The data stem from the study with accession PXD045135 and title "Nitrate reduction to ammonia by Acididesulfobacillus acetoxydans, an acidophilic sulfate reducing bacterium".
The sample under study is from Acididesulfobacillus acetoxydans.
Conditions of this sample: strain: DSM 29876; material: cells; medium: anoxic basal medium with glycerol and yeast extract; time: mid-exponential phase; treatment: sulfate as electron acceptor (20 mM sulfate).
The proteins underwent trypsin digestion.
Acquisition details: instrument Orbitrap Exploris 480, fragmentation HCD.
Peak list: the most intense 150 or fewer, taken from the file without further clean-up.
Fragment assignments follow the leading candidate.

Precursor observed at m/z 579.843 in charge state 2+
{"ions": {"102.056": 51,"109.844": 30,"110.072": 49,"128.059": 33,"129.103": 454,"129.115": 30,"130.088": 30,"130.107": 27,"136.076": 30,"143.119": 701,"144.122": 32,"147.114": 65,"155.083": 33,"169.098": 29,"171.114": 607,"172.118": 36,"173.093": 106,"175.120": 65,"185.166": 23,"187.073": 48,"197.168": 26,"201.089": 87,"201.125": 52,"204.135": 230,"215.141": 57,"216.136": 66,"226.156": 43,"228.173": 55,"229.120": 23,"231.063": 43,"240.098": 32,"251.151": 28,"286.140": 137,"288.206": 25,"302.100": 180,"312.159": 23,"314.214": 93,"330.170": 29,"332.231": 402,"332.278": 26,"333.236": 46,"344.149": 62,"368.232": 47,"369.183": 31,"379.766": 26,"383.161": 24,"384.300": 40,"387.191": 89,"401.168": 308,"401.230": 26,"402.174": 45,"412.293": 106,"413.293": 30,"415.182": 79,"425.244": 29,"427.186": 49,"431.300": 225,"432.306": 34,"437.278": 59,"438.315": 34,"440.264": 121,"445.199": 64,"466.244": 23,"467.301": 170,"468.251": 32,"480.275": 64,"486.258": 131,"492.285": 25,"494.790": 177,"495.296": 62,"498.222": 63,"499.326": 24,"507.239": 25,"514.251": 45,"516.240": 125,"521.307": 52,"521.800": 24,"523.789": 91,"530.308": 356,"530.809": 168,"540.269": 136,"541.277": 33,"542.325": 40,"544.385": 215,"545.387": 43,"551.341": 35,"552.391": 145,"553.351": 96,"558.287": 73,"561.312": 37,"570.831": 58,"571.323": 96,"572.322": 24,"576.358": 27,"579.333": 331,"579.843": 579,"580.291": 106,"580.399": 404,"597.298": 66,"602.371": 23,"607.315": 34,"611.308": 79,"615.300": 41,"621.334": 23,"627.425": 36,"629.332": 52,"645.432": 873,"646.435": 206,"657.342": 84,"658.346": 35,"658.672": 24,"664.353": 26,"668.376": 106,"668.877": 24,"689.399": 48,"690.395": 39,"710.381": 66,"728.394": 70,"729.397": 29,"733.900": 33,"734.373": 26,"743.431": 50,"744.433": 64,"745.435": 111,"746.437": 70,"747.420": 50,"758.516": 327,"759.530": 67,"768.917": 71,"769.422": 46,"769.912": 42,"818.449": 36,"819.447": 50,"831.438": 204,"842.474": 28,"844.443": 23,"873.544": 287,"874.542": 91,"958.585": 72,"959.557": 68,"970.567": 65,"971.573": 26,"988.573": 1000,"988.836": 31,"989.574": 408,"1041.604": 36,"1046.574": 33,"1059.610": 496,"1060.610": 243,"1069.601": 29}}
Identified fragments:
147.114  y_1 +K
204.135  y_2 +G
332.231  y_3 +K
431.300  y_4 +V
544.385  y_5 +L
645.432  y_6 +T
758.516  y_7 +I
379.766  y_7++
873.544  y_8 +D
437.278  y_8++
988.573  y_9 +D
494.790  y_9++
1059.610  y_10 +A
530.308  y_10++
171.114  b_2 +VA
286.140  b_3 +D
401.168  b_4 +D
514.251  b_5 +I
615.300  b_6 +T
129.103  y_1-H2O
130.088  y_1-NH3
627.425  y_6-H2O
314.214  y_6-H2O++
970.567  y_9-H2O
1041.604  y_10-H2O
521.307  y_10-H2O++
521.800  y_10-NH3++
383.161  b_4-H2O
710.381  b_7-H2O
143.119  a_2
486.258  a_5
579.843  precursor++
187.073  int AD
215.141  int IT
228.173  int VK
229.120  int DI
231.063  int DD
302.100  int ADD
312.159  int DIT-H2O
330.170  int DIT
344.149  int DDI
415.182  int ADDI
445.199  int DDIT
130.107  y_1-H2O isotope
144.122  a_2 isotope
172.118  b_2 isotope
333.236  y_3 isotope
402.174  b_4 isotope
432.306  y_4 isotope
495.296  y_9++ isotope
530.809  y_10++ isotope
545.387  y_5 isotope
646.435  y_6 isotope
874.542  y_8 isotope
971.573  y_9-H2O isotope
989.574  y_9 isotope
1060.610  y_10 isotope
Interpretation: VADDITLVKGK
Assignment confidence: 0.99
PTMs: none
Formula: C51H91N13O17
Theoretical neutral mass: 1157.6656 Da
Matched intensity: 64%
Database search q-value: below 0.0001
Protein match: CoB--CoM heterodisulfide reductase iron-sulfur subunit A 2 (DEACI_0456, A0A8S0XUX4)
Residues: 303-313
Likely interfering peptide: ISKYDLPAPR, 2+, precursor 580.33. Ions: y_1 175.120, b_2 201.125, y_4 440.264, b_4 492.285, y_5 553.351, b_5 607.315, y_6 668.376, y_7 831.438, y_9 1046.574